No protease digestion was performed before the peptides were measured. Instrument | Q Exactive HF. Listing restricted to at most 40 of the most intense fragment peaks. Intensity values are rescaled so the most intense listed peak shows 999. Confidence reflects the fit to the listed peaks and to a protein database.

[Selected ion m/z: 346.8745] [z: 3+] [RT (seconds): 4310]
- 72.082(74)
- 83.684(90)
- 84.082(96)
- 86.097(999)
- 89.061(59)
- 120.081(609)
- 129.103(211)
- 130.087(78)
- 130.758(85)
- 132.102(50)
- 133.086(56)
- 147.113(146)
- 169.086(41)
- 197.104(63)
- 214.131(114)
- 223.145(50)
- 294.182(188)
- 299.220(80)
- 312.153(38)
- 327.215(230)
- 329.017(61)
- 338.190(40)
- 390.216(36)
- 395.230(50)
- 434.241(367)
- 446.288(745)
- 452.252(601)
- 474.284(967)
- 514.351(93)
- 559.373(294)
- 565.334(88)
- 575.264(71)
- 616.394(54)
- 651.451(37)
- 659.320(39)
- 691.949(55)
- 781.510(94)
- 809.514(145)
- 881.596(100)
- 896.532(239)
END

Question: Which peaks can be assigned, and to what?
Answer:
84.082: imm(K-17)
86.097: imm(L/I)
120.081: imm(F)
129.103: y1-18
130.087: y1-17
147.113: y1
197.104: b2-17
214.131: b2
294.182: y2
299.220: a3
327.215: b3
395.230: y3
434.241: y4-18
446.288: a4
452.252: y4
474.284: b4
565.334: y5

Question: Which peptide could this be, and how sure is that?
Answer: GRIFIGTFK (prob. 99%)

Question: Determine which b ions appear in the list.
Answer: b2, b3 and b4.

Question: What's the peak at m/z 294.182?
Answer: The signal at m/z 294.182 is annotated y2: the last 2 residues (FK), charge 1+.